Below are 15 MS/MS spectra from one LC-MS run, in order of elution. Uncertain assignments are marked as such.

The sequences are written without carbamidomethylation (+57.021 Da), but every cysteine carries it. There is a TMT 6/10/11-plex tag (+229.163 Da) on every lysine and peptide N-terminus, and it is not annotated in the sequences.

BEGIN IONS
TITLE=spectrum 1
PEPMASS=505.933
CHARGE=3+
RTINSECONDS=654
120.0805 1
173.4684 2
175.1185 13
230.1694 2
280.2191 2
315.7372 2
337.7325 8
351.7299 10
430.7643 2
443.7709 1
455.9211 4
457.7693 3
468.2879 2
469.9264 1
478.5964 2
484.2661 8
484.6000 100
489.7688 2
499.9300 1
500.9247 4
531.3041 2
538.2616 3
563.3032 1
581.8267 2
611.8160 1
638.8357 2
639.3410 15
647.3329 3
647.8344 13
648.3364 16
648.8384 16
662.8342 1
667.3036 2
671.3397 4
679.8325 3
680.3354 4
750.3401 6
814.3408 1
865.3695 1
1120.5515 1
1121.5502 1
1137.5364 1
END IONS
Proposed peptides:
1) KDM(+15.99)EFTDR 90%
Monoisotopic mass: 1514.7805 Da
Matched intensity: 54%
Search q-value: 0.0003
Precursor neutral mass: 1514.777 Da
Peaks accounted for:
484.6000  p-CH4SO 3+
175.1185  y1
351.7299  b2 2+
750.3401  y6-CH4SO
671.3397  b7 2+
538.2616  y4
230.1694  tag ion
489.7688  b4 2+
667.3036  y5
814.3408  y6
865.3695  y7-CH4SO
120.0805  imm(F)
499.9300  p-H2O 3+
563.3032  b5 2+

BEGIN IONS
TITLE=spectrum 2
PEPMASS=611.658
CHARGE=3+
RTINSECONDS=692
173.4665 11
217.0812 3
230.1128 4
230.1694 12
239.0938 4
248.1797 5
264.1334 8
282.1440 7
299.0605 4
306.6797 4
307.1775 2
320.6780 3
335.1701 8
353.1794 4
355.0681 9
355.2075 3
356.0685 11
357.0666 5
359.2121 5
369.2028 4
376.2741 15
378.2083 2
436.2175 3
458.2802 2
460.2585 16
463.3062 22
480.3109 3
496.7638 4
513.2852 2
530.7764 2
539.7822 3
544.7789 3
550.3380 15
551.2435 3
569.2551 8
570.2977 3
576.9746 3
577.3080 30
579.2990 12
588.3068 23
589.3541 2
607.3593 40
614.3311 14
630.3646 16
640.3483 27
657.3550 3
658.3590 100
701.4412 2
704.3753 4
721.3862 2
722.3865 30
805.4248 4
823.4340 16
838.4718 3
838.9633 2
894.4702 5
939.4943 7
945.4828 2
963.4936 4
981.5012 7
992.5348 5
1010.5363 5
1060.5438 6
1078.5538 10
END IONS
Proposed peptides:
1) ETPTPPSATDGSSK 99%
Monoisotopic mass: 1831.9569 Da
Matched intensity: 72%
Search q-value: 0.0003
Precursor neutral mass: 1831.952 Da
Peaks accounted for:
658.3590  b4
607.3593  y4
722.3865  y5
640.3483  b4-H2O
588.3068  y10 2+
463.3062  y2
823.4340  y6
460.2585  b2
630.3646  a4
550.3380  y3
376.2741  y1
579.2990  y10-H2O 2+
230.1694  tag ion
1078.5538  y9
264.1334  internal PPS-H2O
569.2551  internal PPSATD
939.4943  b7
981.5012  y8
282.1440  internal PPS
1060.5438  y9-H2O
894.4702  y7
1010.5363  b8
359.2121  b1
805.4248  y6-H2O
353.1794  y5-NH3 2+
963.4936  y8-H2O
704.3753  y5-H2O
217.0812  internal TD
539.7822  y9 2+
530.7764  y9-H2O 2+
589.3541  y4-H2O

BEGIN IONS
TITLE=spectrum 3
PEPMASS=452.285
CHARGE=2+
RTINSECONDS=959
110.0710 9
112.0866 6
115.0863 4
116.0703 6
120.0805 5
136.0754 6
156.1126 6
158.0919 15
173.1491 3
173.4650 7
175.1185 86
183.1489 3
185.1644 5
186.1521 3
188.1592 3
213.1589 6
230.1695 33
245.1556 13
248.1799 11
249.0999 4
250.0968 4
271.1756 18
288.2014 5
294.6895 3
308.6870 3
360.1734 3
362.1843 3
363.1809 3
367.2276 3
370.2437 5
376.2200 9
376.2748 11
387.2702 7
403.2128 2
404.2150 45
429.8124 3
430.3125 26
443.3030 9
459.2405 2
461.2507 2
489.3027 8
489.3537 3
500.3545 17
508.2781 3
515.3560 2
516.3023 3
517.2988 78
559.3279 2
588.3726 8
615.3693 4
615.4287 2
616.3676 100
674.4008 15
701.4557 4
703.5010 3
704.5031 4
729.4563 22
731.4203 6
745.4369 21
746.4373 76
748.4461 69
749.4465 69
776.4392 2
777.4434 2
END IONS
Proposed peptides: unknown
Precursor neutral mass: 902.555 Da

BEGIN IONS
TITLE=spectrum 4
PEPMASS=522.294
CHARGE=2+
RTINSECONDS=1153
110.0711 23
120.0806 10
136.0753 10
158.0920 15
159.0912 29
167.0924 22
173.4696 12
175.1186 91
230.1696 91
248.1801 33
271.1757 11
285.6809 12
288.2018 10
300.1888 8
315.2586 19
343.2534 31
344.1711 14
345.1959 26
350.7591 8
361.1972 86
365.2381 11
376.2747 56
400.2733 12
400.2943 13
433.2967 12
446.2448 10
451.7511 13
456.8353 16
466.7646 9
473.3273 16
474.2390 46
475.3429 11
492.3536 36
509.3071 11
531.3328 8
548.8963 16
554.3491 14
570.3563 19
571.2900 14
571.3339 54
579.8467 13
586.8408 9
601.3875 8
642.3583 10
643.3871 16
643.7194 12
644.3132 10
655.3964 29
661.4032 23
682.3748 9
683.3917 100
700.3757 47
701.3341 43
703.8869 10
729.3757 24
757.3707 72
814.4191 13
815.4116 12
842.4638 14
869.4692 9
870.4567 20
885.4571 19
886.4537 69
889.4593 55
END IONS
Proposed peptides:
1) IGPGEWR 55%
Precursor neutral mass: 1042.573 Da
Peaks accounted for:
683.3917  b5
175.1186  y1
230.1696  tag ion
361.1972  y2
701.3341  y6
343.2534  b1
159.0912  imm(W)
655.3964  a5
315.2586  a1
158.0920  y1-NH3
344.1711  y2-NH3
554.3491  b4
400.2733  b2
644.3132  y5
869.4692  b6

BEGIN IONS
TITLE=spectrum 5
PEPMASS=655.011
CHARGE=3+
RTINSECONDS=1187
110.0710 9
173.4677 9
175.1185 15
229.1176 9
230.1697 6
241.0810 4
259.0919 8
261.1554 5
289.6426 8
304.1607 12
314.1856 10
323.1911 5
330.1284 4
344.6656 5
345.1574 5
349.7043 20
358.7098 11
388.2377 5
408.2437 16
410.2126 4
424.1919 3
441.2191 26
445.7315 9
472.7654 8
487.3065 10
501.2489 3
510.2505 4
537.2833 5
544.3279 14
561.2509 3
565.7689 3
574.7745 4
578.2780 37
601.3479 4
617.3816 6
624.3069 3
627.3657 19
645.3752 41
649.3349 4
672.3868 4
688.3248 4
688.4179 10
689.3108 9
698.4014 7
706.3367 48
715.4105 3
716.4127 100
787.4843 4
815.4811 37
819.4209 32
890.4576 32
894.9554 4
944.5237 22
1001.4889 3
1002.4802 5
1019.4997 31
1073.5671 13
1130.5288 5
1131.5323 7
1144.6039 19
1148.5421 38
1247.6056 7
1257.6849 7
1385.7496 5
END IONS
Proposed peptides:
1) GTVGTAVEEAIQHHER 99%
Monoisotopic mass: 1962.0122 Da
Matched intensity: 88%
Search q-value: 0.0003
Precursor neutral mass: 1962.011 Da
Peaks accounted for:
716.4127  b6
706.3367  y5
645.3752  b5
1148.5421  y9
578.2780  y4
815.4811  b7
890.4576  y7
819.4209  y6
1019.4997  y8
441.2191  y3
944.5237  b8
1144.6039  b10
627.3657  b5-H2O
175.1185  y1
544.3279  b4
1073.5671  b9
304.1607  y2
487.3065  b3
688.4179  a6
110.0710  imm(H)
229.1176  internal VE
689.3108  y5-NH3
445.7315  y7 2+
259.0919  internal EE
289.6426  y4 2+
1247.6056  y10
698.4014  b6-H2O
1257.6849  b11
1131.5323  y9-H2O M+1
617.3816  a5
230.1697  tag ion
345.1574  y5-NH3 2+
1130.5288  y9-H2O
388.2377  b2
1002.4802  y8-NH3
344.6656  y5-H2O 2+
1385.7496  b12
410.2126  y6 2+
649.3349  p-NH3 3+
574.7745  y9 2+
688.3248  y5-H2O
787.4843  a7
330.1284  internal EEA
241.0810  internal EE-H2O
510.2505  y8 2+
894.9554  b15 2+
624.3069  y10 2+
561.2509  y4-NH3
424.1919  y3-NH3
565.7689  y9-H2O 2+
501.2489  y8-H2O 2+
1001.4889  y8-H2O

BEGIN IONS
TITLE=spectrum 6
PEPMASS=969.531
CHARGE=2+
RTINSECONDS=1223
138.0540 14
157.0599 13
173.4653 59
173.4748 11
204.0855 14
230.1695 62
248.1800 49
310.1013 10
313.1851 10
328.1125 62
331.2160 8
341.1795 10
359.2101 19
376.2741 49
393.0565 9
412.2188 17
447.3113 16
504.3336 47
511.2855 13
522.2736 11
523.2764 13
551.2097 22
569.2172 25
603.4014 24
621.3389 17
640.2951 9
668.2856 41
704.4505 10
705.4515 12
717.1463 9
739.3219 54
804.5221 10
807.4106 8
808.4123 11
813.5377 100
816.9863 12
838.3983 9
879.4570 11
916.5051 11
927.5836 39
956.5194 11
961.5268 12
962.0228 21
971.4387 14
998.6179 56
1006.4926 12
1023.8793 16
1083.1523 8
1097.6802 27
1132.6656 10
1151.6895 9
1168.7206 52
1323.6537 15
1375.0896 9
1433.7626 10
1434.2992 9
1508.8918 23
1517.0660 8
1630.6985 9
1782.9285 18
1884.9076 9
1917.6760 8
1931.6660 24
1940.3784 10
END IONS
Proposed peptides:
1) EYVGEAQEVSAVAK 90%
Monoisotopic mass: 1937.0512 Da
Matched intensity: 16%
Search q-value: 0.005
Precursor neutral mass: 1937.047 Da
Peaks accounted for:
230.1695  tag ion
376.2741  y1
359.2101  b1
621.3389  b3
447.3113  y2
1006.4926  b7
522.2736  b2
704.4505  y5
807.4106  b5
331.2160  a1

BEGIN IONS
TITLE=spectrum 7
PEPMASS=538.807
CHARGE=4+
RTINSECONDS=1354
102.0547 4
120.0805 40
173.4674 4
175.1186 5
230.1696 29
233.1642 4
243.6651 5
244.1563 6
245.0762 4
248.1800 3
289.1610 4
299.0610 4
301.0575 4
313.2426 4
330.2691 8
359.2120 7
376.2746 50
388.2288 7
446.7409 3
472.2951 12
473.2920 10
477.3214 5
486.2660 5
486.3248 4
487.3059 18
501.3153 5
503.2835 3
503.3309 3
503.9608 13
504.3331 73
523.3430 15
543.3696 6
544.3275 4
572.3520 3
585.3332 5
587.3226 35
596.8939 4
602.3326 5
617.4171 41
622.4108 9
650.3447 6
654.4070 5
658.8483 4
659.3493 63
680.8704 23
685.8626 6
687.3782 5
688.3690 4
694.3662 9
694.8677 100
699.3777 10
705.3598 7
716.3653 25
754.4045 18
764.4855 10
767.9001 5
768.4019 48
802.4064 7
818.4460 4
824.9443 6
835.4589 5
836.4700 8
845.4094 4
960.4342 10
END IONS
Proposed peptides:
1) ELDEEDKAFLQK 99%
Monoisotopic mass: 2151.2032 Da
Matched intensity: 73%
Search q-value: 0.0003
Precursor neutral mass: 2151.199 Da
Peaks accounted for:
694.8677  b8 2+
504.3331  y2
659.3493  b7 2+
376.2746  y1
768.4019  b9 2+
617.4171  y3
120.0805  imm(F)
587.3226  b3
230.1696  tag ion
716.3653  b4
487.3059  y2-NH3
472.2951  b2
473.2920  internal DK
960.4342  b6
764.4855  y4
359.2120  b1
685.8626  b8-H2O 2+
650.3447  b7-H2O 2+
824.9443  b10 2+
244.1563  y2-NH3 2+
654.4070  y7 2+
602.3326  internal EDK
845.4094  b5
486.3248  y2-H2O
102.0547  imm(E)
245.0762  internal DE
688.3690  a4
544.3275  internal DKA
596.8939  y6 2+

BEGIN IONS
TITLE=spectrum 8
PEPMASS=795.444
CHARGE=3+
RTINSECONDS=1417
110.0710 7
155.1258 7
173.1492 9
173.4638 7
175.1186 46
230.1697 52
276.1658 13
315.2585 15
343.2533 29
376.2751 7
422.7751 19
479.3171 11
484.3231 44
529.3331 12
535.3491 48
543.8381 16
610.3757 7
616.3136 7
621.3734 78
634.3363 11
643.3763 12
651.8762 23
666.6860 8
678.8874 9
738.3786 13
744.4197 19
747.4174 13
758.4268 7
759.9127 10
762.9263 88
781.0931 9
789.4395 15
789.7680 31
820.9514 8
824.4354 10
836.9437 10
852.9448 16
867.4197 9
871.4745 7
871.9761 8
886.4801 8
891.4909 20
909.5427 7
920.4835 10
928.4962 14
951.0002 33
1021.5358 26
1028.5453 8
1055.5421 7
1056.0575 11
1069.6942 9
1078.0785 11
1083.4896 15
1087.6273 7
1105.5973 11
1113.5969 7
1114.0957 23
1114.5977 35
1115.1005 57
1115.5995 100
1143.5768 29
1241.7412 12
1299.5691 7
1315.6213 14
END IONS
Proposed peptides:
1) LWNTFHDGDKVEPIVR 99%
Monoisotopic mass: 2383.3054 Da
Matched intensity: 51%
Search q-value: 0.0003
Precursor neutral mass: 2383.310 Da
Peaks accounted for:
621.3734  y9 2+
230.1697  tag ion
535.3491  y7 2+
175.1186  y1
484.3231  y4
951.0002  b12 2+
789.7680  p-NH3 3+
343.2533  b1
1143.5768  b7
1021.5358  y15 2+
891.4909  b5
744.4197  b4
315.2585  a1
789.4395  p-H2O 3+
928.4962  y14 2+
1315.6213  b9
747.4174  y11 2+
643.3763  b3
1241.7412  y9
529.3331  b2
1105.5973  b15 2+
836.9437  b10 2+
1069.6942  y7
678.8874  y10 2+
820.9514  y12 2+
1028.5453  b6
871.9761  y13 2+ M+1
886.4801  b11 2+
110.0710  imm(H)
871.4745  y13 2+

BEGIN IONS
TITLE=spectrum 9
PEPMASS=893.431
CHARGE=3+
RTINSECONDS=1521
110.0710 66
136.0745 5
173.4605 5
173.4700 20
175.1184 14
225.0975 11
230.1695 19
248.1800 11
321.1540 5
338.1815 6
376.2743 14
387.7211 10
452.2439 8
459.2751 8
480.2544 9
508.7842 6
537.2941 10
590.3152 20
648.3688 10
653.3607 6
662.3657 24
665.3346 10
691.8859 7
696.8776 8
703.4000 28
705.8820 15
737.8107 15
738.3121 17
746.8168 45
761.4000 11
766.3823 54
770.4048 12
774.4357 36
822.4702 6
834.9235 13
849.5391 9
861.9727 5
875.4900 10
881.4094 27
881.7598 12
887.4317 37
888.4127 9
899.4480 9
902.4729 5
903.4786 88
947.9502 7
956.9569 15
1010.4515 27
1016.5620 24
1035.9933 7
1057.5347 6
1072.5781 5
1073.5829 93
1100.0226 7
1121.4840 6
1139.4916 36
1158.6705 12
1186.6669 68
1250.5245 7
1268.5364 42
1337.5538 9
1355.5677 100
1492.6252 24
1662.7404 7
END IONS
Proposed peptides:
1) TQMLAELGLHSEEEDTGQAAYR 99%
Monoisotopic mass: 2677.2856 Da
Matched intensity: 88%
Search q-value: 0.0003
Precursor neutral mass: 2677.271 Da
Peaks accounted for:
1355.5677  y12
1073.5829  b8
903.4786  b6
1186.6669  b9
110.0710  imm(H)
766.3823  y7
746.8168  y13 2+
1268.5364  y11
887.4317  p-H2O 3+
1139.4916  y10
774.4357  b5
703.4000  b4
881.4094  y8
1010.4515  y9
1492.6252  y13
1016.5620  b7
662.3657  b10 2+
590.3152  b3
230.1695  tag ion
738.3121  y13-H2O 2+ M+1
737.8107  y13-H2O 2+
705.8820  b11 2+
956.9569  b15 2+
175.1184  y1
834.9235  b13 2+
1158.6705  a9
770.4048  b12 2+
225.0975  internal HS
761.4000  b12-H2O 2+
665.3346  y6
888.4127  y16 2+
480.2544  y4
899.4480  b14 2+
1337.5538  y12-H2O
696.8776  b11-H2O 2+
459.2751  b2
1100.0226  b18 2+
1250.5245  y11-H2O
1035.9933  b17 2+
1662.7404  y15
947.9502  b15-H2O 2+
338.1815  y2
1121.4840  y10-H2O
653.3607  b10-H2O 2+
136.0745  imm(Y)
321.1540  y2-NH3

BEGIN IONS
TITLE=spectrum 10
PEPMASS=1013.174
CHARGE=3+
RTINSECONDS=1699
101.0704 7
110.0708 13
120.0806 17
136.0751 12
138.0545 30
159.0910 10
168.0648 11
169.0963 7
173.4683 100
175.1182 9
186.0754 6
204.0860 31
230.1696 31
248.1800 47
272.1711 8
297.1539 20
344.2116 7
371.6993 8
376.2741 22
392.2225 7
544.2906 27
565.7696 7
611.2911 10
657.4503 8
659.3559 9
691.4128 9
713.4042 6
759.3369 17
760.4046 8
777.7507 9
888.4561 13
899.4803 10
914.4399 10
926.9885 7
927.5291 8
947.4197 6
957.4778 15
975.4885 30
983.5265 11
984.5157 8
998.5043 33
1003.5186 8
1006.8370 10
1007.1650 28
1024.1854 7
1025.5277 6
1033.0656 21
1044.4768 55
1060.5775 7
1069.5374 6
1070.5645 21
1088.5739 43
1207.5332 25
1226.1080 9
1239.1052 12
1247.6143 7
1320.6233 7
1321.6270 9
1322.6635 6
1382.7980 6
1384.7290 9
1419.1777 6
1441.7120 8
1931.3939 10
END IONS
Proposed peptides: unidentified
Precursor neutral mass: 3036.500 Da

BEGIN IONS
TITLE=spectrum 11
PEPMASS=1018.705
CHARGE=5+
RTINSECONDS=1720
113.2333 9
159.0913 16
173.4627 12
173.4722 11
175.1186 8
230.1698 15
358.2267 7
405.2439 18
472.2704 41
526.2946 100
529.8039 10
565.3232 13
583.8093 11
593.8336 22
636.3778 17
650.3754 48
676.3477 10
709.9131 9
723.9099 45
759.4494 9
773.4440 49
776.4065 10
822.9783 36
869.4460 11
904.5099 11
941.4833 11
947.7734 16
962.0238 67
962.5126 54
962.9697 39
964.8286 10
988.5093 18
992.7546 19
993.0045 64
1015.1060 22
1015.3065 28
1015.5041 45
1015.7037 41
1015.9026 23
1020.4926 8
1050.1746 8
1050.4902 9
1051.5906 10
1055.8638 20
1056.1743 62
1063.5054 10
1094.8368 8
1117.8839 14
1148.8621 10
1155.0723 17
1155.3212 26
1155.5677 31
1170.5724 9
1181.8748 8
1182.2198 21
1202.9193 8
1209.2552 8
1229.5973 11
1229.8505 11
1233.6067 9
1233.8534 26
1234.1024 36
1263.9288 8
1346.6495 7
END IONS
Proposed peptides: none found
Precursor neutral mass: 5088.489 Da

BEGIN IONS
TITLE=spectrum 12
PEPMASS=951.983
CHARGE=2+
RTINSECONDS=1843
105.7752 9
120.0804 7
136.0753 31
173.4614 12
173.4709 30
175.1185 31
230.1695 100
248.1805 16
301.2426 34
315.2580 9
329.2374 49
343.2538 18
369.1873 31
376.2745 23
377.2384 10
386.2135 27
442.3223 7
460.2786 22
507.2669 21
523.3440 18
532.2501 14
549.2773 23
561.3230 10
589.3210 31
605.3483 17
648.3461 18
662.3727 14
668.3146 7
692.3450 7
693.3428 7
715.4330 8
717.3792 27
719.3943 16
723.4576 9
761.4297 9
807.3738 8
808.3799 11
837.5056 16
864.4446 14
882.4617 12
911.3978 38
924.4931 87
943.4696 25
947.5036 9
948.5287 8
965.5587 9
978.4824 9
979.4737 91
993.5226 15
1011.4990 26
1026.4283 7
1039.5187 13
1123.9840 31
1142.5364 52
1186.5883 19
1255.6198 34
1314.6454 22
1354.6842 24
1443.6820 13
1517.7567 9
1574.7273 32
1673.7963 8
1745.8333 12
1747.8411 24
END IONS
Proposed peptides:
1) VMEQFDYIVYPNR 99%
Monoisotopic mass: 1901.9549 Da
Matched intensity: 64%
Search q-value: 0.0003
Precursor neutral mass: 1901.951 Da
Peaks accounted for:
230.1695  tag ion
979.4737  b6
924.4931  y7
1142.5364  b7
329.2374  b1
301.2426  a1
1255.6198  b8
1574.7273  y12
175.1185  y1
136.0753  imm(Y)
369.1873  y3-NH3
589.3210  b3
717.3792  b4
386.2135  y3
943.4696  p-NH3 2+
1354.6842  b9
549.2773  y4
1314.6454  y10
460.2786  b2
1186.5883  y9
648.3461  y5
532.2501  y4-NH3
864.4446  b5
1443.6820  y11
1039.5187  y8
561.3230  a3
761.4297  y6
1517.7567  b10
120.0804  imm(F)
Further peaks fit a co-eluting peptide: M(+15.99)TALGYEIDTTSSGTLQNSLFK, 3+, precursor 951.16. Ions: y1 376.2745, y2 523.3440, b4 662.3727, b5 719.3943, y4 723.4576, y5 837.5056, b6 882.4617, y6 965.5587, b7 1011.4990

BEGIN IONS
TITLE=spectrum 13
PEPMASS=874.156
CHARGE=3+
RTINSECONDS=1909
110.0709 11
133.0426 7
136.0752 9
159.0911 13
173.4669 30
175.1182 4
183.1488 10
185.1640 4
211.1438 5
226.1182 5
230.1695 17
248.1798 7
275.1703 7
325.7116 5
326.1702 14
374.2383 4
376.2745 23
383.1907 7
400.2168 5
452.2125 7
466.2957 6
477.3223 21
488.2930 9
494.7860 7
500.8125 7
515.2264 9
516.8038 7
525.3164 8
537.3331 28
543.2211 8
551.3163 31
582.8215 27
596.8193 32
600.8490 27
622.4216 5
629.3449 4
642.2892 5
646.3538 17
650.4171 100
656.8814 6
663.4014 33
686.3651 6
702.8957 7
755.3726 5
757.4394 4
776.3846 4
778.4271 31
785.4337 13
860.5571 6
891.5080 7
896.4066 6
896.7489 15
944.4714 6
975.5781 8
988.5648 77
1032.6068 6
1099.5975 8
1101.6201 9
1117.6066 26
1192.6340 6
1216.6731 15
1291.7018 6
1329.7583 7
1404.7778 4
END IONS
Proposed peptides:
1) VHAIPLDGCVLVEPIDWTK 99%
Monoisotopic mass: 2619.4500 Da
Matched intensity: 70%
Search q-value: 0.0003
Precursor neutral mass: 2619.446 Da
Peaks accounted for:
650.4171  b4
988.5648  y6
663.4014  y3
596.8193  b9 2+
778.4271  y4
537.3331  b3
1117.6066  y7
376.2745  y1
477.3223  y2
230.1695  tag ion
646.3538  b10 2+
1216.6731  y8
326.1702  internal PLD
159.0911  imm(W)
110.0709  imm(H)
183.1488  internal IP-CO
488.2930  b7 2+
975.5781  b7
543.2211  internal PLDGC
1099.5975  y7-H2O
1329.7583  y9
891.5080  y5
133.0426  imm(C(cam))
516.8038  b8 2+
702.8957  b11 2+
494.7860  y6 2+
383.1907  internal PLDG
1192.6340  b9
1291.7018  b10
1032.6068  b8
466.2957  b2
860.5571  b6
211.1438  internal IP
642.2892  internal PLDGCV
622.4216  a4
325.7116  b4 2+
1404.7778  b11
374.2383  b5 2+

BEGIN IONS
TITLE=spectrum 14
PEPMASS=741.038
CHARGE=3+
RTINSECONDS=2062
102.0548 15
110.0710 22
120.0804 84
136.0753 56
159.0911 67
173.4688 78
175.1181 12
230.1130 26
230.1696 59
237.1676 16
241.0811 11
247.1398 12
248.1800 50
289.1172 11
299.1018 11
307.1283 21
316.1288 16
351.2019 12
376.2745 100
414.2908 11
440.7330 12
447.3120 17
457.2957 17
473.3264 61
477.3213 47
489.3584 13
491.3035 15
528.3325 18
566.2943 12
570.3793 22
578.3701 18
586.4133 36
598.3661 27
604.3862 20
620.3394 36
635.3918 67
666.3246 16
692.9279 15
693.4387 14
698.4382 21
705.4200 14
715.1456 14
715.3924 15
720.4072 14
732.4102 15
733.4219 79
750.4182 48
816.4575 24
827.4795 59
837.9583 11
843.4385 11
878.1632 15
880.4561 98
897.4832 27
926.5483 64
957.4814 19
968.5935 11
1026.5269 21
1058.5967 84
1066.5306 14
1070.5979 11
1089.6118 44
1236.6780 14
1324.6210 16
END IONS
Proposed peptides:
1) FWGLM(+15.99)WEEFDGTTK 99%
Monoisotopic mass: 2220.0967 Da
Matched intensity: 44%
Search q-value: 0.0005
Precursor neutral mass: 2220.092 Da
Peaks accounted for:
376.2745  y1
880.4561  b5
120.0804  imm(F)
733.4219  b4
159.0911  imm(W)
635.3918  y4
230.1696  tag ion
750.4182  y5
477.3213  y2
620.3394  b3
897.4832  y6
816.4575  b5-CH4SO
1026.5269  y7
578.3701  y3
1324.6210  b8
732.4102  y5-H2O
102.0548  imm(E)
1066.5306  b6
440.7330  y6-NH3 2+

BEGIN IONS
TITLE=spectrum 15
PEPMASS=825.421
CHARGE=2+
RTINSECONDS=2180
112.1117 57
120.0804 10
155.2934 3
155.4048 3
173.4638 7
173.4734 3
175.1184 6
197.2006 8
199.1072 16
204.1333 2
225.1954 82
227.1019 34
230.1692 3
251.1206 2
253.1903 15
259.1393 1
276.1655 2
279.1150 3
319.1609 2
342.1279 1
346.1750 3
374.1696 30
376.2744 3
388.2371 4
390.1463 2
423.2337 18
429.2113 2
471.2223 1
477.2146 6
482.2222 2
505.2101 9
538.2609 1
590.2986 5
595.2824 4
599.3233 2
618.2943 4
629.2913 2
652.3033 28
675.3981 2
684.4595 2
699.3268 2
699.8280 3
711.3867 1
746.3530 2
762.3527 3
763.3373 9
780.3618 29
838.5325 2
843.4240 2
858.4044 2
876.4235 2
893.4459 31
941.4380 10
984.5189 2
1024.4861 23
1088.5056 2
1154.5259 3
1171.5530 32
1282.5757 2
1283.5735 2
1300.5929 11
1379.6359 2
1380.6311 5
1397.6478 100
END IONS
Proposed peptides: none found
Precursor neutral mass: 1648.827 Da

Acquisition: This sample is of Thermochaetoides thermophila origin. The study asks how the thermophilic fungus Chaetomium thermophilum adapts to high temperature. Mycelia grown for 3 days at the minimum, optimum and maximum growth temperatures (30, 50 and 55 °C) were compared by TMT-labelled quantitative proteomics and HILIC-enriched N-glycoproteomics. Sample conditions: strain: CGMCC 3.17990; material: mycelium; medium: CCM medium; time: 3 days growth; temperature: 30, 50 and 55 °C mixed in one TMT set; fraction: 8. Protease: trypsin. Spectra were acquired by HCD fragmentation; the instrument was Q Exactive Plus.